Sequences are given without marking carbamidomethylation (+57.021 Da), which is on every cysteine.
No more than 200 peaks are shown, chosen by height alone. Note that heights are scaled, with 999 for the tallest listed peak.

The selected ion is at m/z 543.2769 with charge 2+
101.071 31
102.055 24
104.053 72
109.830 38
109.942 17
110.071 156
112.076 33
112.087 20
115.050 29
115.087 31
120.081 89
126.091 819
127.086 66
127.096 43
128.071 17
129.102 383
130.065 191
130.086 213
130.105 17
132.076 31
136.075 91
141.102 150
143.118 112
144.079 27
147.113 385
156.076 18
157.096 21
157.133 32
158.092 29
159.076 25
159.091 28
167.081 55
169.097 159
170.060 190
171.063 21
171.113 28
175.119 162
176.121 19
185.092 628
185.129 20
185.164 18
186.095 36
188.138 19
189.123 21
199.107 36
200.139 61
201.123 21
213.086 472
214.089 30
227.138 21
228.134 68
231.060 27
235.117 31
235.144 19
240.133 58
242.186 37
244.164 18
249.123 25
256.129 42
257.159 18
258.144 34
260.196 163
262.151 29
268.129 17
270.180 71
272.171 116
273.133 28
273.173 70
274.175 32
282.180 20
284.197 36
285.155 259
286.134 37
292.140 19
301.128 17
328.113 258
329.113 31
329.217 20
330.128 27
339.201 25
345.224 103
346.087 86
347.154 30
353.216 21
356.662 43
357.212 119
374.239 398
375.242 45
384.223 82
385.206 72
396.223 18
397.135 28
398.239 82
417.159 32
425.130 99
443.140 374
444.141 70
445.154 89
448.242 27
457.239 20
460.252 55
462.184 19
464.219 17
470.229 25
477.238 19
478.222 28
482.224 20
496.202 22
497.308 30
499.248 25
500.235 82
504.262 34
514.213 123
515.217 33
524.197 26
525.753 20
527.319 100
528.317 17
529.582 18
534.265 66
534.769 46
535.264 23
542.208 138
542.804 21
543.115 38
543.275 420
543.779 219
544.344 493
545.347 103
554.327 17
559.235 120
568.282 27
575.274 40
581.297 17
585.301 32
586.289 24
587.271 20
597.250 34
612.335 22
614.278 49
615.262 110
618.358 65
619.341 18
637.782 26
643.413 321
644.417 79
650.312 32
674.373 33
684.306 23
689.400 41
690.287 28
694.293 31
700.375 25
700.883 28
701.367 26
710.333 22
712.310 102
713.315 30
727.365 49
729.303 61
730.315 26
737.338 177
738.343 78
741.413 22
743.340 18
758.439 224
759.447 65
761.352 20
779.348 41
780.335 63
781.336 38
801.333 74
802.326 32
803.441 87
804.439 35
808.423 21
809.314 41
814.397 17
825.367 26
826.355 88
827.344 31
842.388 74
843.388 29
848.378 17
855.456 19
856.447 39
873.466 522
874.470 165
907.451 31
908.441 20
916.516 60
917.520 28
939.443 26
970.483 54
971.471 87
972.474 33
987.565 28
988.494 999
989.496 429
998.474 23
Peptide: PDDDVK[+42.0106]NLK
Assignment confidence: very high
Mods: acetylation on K6
Chemical formula: C46H76N12O18
Calculated monoisotopic mass: 1084.5401 Da
Error: -0.7 ppm
Matched intensity: 61%
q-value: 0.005
Protein match: Acyl carrier protein (acpP, Q7AKN8)
Location: 60-68
Cleavage: one end was not made by the enzyme
Marked peaks: 988.494 (y8+); 126.091 (imm K(ac)-NH3); 185.092 (a2+); 873.466 (y7+); 213.086 (b2+); 989.496 (y8+ M+1); 543.275 (parent++); 374.239 (y3+); 147.113 (y1+); 129.102 (y1-H2O+); 443.140 (b4+); 643.413 (y5+); 285.155 (int. K[+42.0106]N); 328.113 (b3+); 758.439 (y6+); 543.779 (parent++ M+1); 130.086 (y1-NH3+); 874.470 (y7+ M+1); 260.196 (y2+); 357.212 (y3-NH3+); 143.118 (imm K(ac)); 712.310 (b6+); 527.319 (y4-NH3+); 425.130 (b4-H2O+); 445.154 (int. DDDV); 826.355 (b7+); 971.471 (y8-NH3+); 346.087 (int. DDD); 500.235 (int. DDVK[+42.0106]); 398.239 (int. K[+42.0106]NL); 384.223 (int. VK[+42.0106]N); 644.417 (y5+ M+1); 385.206 (int. DVK[+42.0106]); 270.180 (int. VK[+42.0106]); 444.141 (b4+ M+1); 228.134 (int. NL); 534.265 (parent-H2O++); 759.447 (y6+ M+1); 200.139 (int. NL-CO); 970.483 (y8-H2O+); 534.769 (parent-H2O++ M+1); 375.242 (y3+ M+1); 127.096 (imm K(ac)-NH3 M+1); 356.662 (b6++); 856.447 (y7-NH3+); 242.186 (y2-H2O+); 186.095 (a2+ M+1); 972.474 (y8-NH3+ M+1); 214.089 (b2+ M+1); 497.308 (int. VK[+42.0106]NL); 713.315 (b6+ M+1); 231.060 (int. DD); 330.128 (int. DDV); 524.197 (b5-H2O+); 939.443 (b8+); 470.229 (b8++); 499.248 (int. DVK[+42.0106]N); 741.413 (y6-NH3+); 855.456 (y7-H2O+); 257.159 (int. K[+42.0106]N-CO); 130.105 (y1-H2O+ M+1)

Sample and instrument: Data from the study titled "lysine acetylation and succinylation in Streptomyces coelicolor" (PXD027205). The biological material was derived from Streptomyces coelicolor. Recorded for this sample: strain: M145; material: mycelium cells; medium: TSB with 50 mM glucose; time: log phase, 2 days. Digestion: trypsin. Setup: Q Exactive HF-X, HCD.